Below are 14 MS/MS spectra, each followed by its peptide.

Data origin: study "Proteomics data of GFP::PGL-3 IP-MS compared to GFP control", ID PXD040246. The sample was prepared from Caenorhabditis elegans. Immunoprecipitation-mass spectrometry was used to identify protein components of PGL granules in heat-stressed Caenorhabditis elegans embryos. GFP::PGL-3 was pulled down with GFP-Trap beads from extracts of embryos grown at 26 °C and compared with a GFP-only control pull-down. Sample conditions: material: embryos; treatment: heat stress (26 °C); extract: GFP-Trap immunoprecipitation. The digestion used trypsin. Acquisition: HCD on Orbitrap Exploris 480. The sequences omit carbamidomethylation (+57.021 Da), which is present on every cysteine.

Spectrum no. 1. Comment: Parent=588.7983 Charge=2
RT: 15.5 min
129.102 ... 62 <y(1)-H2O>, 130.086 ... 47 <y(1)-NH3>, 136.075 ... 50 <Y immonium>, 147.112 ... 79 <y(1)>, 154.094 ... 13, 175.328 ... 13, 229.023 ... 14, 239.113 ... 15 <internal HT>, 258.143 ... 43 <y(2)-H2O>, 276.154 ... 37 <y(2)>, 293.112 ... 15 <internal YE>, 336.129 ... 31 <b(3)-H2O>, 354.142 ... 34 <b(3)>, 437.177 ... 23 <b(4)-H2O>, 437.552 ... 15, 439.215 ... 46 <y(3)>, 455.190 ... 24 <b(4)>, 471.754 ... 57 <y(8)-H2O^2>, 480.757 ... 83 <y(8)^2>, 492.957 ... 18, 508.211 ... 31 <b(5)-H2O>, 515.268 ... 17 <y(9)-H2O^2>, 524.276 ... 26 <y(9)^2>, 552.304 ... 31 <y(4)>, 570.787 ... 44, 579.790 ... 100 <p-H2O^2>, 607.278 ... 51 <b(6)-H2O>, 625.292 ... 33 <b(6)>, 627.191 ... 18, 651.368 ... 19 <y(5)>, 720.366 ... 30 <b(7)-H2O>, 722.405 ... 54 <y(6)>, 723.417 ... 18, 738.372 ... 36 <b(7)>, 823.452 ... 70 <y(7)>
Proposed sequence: ESHTAVIYEK
ID confidence: firm
Taxon: Caenorhabditis elegans
Stretches of unproven order: none

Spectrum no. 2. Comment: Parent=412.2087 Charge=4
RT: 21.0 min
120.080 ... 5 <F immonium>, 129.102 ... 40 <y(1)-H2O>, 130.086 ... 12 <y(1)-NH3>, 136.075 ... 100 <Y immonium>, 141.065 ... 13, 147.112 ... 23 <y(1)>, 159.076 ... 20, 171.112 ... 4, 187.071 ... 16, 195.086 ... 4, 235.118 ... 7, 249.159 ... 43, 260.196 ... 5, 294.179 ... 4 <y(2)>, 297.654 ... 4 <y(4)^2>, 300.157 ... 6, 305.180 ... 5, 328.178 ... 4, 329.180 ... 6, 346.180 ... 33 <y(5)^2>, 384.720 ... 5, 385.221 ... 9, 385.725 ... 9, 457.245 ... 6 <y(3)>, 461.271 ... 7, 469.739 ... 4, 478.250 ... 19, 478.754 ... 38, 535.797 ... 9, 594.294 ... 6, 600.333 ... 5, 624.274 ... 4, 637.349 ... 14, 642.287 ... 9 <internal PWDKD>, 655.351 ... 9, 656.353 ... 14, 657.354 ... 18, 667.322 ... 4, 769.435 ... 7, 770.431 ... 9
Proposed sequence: NAKPWDKDPHYFK
ID confidence: good
Taxon: Caenorhabditis elegans
Stretches of unproven order: N1-D8

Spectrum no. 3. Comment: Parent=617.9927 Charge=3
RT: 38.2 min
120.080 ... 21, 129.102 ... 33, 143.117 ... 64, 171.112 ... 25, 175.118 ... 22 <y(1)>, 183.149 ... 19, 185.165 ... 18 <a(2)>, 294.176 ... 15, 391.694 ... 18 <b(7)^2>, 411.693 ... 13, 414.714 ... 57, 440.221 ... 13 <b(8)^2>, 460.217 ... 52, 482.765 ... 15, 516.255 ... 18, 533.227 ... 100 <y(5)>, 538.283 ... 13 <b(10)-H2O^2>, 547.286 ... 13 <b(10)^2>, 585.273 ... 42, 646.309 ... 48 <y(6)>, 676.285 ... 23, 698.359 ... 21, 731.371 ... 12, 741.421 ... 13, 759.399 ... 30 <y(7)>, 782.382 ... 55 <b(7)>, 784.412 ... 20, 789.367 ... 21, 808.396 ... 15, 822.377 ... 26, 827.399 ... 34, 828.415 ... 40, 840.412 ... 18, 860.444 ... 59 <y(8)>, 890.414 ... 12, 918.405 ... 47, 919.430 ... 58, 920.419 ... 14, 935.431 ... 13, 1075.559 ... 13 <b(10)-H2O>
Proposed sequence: IVSHPTM[Oxidation]PLTLIGGEDR
ID confidence: good
Taxon: Caenorhabditis elegans
Stretches of unproven order: I1-M7, G13-D16

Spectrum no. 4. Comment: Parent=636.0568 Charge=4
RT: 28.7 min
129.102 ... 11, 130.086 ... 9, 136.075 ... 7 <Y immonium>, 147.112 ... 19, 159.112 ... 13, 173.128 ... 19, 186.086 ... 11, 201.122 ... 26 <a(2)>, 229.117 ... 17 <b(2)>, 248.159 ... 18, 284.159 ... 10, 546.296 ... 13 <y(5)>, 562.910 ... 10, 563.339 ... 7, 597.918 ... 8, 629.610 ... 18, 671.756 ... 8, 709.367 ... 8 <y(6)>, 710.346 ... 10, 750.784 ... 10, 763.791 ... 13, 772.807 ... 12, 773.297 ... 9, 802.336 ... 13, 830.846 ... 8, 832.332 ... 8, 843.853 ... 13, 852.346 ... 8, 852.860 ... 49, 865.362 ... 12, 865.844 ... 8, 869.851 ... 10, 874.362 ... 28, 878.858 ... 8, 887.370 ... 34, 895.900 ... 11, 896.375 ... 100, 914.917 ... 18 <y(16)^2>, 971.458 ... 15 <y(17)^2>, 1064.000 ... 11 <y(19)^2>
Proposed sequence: LDSVGQISNSHLHNSDQYGLNSR
ID confidence: good
Taxon: Caenorhabditis elegans
Stretches of unproven order: L1-D2, S3-V4, G5-Q6, S8-Q17, G19-R23

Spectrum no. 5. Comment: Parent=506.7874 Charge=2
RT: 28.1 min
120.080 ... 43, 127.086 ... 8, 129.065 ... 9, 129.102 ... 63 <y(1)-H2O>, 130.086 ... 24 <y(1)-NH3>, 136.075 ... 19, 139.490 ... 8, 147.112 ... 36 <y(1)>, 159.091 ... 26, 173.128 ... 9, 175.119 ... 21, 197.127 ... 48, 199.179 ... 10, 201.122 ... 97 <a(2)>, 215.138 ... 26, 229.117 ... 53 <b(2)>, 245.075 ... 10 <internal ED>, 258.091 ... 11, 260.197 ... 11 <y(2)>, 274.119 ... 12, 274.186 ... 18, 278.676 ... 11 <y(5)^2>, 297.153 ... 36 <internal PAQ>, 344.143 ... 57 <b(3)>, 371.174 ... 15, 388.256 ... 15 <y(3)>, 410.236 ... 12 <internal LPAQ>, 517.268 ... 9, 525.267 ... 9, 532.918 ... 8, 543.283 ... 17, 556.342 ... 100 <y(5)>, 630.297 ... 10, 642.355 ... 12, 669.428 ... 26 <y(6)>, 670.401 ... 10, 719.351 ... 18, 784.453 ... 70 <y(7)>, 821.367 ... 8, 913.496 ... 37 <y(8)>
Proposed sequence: VEDLPAQIK
ID confidence: firm
Taxon: Caenorhabditis elegans
Stretches of unproven order: P5-A6

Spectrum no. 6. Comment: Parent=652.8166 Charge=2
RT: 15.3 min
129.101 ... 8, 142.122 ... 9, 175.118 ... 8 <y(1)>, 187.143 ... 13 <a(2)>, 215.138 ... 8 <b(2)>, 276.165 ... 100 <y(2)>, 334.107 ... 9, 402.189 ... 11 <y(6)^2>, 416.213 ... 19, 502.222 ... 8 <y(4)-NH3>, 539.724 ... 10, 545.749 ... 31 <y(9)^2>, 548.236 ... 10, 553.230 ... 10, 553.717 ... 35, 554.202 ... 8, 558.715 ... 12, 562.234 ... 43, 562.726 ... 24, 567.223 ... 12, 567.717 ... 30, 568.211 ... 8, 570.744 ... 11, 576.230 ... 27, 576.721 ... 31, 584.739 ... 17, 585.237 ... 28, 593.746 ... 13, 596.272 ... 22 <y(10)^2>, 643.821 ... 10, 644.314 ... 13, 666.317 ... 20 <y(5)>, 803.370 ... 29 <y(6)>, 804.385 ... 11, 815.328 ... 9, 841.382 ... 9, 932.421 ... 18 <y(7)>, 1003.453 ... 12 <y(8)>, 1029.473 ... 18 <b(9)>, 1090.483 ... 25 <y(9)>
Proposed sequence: LTSAEHFQDTR
ID confidence: firm
Taxon: Caenorhabditis elegans
Stretches of unproven order: F7-D9

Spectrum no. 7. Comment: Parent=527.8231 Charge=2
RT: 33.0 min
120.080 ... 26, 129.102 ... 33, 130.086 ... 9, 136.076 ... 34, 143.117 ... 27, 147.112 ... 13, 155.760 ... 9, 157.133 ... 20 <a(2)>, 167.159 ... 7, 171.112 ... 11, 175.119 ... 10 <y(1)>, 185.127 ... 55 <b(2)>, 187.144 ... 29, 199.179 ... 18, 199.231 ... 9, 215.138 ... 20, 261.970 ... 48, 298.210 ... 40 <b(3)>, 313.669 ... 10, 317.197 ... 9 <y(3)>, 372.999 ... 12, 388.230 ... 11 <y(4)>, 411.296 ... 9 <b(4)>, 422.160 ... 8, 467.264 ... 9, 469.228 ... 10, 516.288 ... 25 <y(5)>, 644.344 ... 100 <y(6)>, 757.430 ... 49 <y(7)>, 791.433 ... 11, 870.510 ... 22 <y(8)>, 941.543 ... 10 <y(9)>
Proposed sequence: LALIQQAAAR
ID confidence: firm
Taxon: Caenorhabditis elegans
Stretches of unproven order: none

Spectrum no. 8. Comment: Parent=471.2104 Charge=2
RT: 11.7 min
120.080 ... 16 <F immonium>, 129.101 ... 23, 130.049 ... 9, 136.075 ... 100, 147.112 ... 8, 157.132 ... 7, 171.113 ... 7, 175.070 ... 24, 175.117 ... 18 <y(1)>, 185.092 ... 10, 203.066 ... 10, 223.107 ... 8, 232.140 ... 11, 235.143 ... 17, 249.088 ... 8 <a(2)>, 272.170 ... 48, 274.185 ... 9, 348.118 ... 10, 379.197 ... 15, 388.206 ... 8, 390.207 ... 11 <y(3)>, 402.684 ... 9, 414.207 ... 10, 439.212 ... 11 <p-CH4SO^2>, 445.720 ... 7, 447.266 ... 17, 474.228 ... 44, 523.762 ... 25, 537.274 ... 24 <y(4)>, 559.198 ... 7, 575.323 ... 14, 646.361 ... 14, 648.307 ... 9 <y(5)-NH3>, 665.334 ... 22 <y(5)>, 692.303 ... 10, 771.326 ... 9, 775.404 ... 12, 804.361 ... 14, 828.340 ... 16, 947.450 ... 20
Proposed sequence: M[Oxidation]EQFTNR
ID confidence: firm
Taxon: Caenorhabditis elegans
Stretches of unproven order: M1-E2, T5-N6

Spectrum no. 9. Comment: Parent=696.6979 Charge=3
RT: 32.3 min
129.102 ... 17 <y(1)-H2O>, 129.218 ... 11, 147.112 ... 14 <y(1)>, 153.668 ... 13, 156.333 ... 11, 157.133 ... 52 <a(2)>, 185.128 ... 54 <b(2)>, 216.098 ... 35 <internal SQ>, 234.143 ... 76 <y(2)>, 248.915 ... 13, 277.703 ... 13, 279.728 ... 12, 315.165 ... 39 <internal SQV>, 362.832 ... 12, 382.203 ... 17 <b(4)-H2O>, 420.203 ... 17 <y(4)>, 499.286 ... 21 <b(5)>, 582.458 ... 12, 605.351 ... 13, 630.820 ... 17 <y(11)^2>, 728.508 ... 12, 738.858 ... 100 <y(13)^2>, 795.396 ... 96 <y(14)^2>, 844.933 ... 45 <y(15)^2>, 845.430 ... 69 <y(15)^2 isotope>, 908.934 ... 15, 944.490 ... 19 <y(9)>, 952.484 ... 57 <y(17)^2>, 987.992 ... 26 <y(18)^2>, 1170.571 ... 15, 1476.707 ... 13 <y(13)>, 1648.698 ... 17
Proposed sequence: LASQVISECRPSQIVADSK
ID confidence: firm
Taxon: Caenorhabditis elegans
Stretches of unproven order: S3-Q4, S7-E8, C9-R10, P11-V15, A16-D17

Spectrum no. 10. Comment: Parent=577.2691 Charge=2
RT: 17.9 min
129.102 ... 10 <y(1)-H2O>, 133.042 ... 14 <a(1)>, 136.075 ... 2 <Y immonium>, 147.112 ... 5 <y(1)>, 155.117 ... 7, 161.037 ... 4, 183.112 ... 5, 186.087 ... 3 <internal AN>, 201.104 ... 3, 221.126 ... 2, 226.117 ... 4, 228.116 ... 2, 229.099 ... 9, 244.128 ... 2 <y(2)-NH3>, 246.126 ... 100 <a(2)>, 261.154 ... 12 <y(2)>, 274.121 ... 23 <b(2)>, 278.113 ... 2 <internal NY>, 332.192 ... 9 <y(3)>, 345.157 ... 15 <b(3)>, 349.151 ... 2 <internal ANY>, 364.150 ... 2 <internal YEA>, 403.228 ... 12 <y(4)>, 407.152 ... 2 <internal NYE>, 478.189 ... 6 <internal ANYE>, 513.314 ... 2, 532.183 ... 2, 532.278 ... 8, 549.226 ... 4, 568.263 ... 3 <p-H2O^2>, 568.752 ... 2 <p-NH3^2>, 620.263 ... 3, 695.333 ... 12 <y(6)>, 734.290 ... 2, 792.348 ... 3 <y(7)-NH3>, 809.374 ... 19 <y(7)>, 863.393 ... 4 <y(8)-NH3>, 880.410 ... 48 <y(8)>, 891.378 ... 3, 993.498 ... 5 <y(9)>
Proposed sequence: CLANYEAANK
ID confidence: firm
Taxon: Caenorhabditis elegans
Stretches of unproven order: Y5-E6

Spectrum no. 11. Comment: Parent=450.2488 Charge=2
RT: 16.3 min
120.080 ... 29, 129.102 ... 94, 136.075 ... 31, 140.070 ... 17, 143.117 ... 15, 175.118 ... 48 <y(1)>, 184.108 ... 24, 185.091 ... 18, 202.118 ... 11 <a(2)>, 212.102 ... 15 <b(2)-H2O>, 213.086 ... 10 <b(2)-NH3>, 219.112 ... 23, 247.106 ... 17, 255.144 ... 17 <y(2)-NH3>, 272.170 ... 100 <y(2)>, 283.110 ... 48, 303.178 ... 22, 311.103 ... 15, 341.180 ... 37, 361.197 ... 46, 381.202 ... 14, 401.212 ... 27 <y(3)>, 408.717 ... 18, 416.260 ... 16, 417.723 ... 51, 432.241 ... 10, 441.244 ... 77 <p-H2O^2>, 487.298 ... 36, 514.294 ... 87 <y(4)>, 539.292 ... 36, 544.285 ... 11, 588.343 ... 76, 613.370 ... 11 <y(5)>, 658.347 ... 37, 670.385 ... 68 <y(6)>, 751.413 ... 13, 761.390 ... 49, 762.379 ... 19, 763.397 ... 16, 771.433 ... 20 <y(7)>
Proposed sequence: QTGVIEPR
ID confidence: firm
Taxon: Caenorhabditis elegans
Stretches of unproven order: none

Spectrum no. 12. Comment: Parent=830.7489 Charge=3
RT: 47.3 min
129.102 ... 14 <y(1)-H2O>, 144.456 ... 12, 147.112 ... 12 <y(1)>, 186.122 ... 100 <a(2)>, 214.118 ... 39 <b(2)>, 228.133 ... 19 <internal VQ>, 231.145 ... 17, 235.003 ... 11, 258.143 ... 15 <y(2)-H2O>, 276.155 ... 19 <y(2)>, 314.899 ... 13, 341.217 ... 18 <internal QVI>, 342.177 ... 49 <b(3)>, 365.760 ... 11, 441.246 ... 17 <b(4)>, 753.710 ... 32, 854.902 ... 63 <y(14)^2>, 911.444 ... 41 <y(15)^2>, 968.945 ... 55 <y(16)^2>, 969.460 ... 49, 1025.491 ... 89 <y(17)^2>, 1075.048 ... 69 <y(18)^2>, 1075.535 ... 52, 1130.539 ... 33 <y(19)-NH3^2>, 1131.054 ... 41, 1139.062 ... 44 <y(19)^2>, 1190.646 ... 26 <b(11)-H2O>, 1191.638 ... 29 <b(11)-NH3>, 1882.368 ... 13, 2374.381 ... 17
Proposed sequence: NVQVIDLPSIERDEYLQSDEK
ID confidence: good
Taxon: Caenorhabditis elegans
Stretches of unproven order: N1-V2, P8-D19

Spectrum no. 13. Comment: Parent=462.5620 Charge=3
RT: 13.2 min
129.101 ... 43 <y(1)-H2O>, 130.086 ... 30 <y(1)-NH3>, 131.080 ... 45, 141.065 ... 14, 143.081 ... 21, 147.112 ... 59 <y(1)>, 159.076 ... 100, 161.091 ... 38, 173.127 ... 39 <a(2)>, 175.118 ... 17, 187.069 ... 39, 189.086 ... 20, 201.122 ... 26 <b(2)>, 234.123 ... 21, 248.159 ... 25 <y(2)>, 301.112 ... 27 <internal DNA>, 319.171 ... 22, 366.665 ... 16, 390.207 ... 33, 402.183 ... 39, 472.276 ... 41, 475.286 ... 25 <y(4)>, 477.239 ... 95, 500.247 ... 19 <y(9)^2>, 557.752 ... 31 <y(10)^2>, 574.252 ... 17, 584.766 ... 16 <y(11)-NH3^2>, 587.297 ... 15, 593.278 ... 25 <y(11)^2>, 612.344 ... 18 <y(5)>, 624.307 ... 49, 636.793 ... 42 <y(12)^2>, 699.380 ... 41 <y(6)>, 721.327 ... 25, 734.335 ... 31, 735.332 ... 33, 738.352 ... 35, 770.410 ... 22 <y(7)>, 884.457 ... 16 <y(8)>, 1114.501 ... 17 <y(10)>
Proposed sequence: ISADDNASHNLTK
ID confidence: firm
Taxon: Caenorhabditis elegans
Stretches of unproven order: N10-L11

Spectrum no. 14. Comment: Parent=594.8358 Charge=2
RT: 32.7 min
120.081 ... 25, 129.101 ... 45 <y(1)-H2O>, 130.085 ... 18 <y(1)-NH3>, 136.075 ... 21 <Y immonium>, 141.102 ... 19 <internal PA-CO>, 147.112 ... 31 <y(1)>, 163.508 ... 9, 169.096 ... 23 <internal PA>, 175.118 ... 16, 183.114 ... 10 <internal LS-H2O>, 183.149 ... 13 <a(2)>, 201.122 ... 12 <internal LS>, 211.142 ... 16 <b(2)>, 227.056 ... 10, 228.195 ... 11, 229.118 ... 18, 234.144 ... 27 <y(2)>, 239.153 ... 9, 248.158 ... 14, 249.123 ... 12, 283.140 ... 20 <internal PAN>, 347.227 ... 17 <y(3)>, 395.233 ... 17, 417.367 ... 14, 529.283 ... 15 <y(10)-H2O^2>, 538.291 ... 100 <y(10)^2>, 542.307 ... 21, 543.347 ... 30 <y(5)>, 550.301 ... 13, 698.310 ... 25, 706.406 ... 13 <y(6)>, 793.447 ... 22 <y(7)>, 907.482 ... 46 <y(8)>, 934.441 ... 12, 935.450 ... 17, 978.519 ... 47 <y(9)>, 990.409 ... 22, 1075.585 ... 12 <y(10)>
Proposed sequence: LPANSYPVLSK
ID confidence: firm
Taxon: Caenorhabditis elegans
Stretches of unproven order: P7-V8